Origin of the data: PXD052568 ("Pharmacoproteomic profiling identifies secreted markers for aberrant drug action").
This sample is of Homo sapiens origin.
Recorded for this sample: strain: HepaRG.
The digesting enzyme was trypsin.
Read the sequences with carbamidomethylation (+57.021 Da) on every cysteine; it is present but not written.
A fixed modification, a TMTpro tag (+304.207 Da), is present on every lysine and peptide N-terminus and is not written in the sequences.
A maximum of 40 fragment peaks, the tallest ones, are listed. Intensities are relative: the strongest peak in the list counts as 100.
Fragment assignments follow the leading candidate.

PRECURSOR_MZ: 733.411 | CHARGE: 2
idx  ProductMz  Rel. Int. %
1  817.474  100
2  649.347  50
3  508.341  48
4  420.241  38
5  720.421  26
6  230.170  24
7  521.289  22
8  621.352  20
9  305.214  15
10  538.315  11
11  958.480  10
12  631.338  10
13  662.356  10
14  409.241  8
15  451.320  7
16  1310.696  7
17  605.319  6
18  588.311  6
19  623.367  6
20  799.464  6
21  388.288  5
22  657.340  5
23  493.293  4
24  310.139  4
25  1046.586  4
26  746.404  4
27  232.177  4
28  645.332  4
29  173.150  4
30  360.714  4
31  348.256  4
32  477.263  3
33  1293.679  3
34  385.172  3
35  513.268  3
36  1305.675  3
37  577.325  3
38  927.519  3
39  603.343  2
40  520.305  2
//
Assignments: 305.214: whole tag, 310.139: int(PPD), 360.714: y4++, 409.241: y5++, 420.241: b1, 451.320: y1, 493.293: a2, 508.341: y2, 521.289: b2, 621.352: a3, 623.367: y3, 631.338: b3-H2O, 649.347: b3, 720.421: y4, 746.404: b4, 799.464: y5-H2O, 817.474: y5, 927.519: y6-H2O, 958.480: b6, 1046.586: y7
Suggested sequence: DTQPPDGK (0.99)
Mods: only the fixed ones; Theoretical neutral mass: 1464.8070 Da; Intensity explained: 78%; Cleavages seen: 7 of 7; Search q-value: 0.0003; Measured neutral mass: 1464.807 Da